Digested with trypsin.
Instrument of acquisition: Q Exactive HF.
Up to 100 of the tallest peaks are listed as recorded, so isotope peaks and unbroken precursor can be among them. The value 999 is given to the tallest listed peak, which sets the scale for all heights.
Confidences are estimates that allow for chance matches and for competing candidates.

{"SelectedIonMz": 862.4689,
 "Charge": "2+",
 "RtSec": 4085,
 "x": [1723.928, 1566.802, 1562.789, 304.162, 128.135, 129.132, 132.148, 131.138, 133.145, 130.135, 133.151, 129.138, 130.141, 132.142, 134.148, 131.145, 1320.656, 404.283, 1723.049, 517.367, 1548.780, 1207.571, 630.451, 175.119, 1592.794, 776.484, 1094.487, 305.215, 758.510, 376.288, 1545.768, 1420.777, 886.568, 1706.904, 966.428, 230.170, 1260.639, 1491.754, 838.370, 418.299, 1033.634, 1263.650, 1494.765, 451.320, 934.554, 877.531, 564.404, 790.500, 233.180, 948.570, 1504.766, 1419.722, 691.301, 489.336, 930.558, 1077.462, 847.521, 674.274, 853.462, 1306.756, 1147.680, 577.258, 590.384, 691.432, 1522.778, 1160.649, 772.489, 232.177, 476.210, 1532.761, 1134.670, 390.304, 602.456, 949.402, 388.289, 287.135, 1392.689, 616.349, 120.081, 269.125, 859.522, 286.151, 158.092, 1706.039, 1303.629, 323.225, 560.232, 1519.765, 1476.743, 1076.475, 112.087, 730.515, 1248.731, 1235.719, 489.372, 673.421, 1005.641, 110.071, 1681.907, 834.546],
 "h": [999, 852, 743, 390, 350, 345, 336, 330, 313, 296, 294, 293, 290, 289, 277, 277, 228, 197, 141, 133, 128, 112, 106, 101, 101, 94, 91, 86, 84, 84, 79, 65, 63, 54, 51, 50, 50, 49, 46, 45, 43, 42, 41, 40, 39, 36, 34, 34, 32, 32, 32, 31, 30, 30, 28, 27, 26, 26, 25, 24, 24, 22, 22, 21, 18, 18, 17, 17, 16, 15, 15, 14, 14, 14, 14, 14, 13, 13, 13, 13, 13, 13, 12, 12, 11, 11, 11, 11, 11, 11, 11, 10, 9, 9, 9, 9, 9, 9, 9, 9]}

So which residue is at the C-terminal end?
The residue is arginine (R).

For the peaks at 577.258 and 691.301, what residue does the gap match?
It works out to 114.043, which fits asparagine (N) (residue mass 114.043).

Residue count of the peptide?
12 residues long.

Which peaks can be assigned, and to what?
175.119 (y1), 304.162 (y2), 476.210 (y4), 577.258 (y5), 691.301 (y6), 838.370 (y7), 966.428 (y8), 1094.487 (y9), 1207.571 (y10), 1320.656 (y11), 404.283 (b1), 517.367 (b2), 630.451 (b3), 758.510 (b4), 886.568 (b5), 1033.634 (b6), 1147.680 (b7), 1248.731 (b8), 1420.777 (b10), 158.092 (y1-NH3), 286.151 (y2-H2O), 287.135 (y2-NH3), 560.232 (y5-NH3), 674.274 (y6-NH3), 949.402 (y8-NH3), 1076.475 (y9-H2O), 1077.462 (y9-NH3), 1303.629 (y11-NH3), 376.288 (a1), 489.372 (a2), 602.456 (a3), 730.515 (a4), 1005.641 (a6), 853.462 (p-H2O++), 1723.928 (p), 112.087 (immonium R-NH3), 120.081 (immonium F), 305.215 (cleaved tag), 128.135 (tag reporter), 129.132 (tag reporter), 129.138 (tag reporter), 130.135 (tag reporter), 130.141 (tag reporter), 131.138 (tag reporter), 131.145 (tag reporter), 132.142 (tag reporter), 132.148 (tag reporter), 133.145 (tag reporter), 133.151 (tag reporter), 134.148 (tag reporter)

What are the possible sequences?
(+304.21)-VLLQQFNTGDER
Probability correct: 99%
Could also be: n/a

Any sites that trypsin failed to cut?
Missed sites: 0.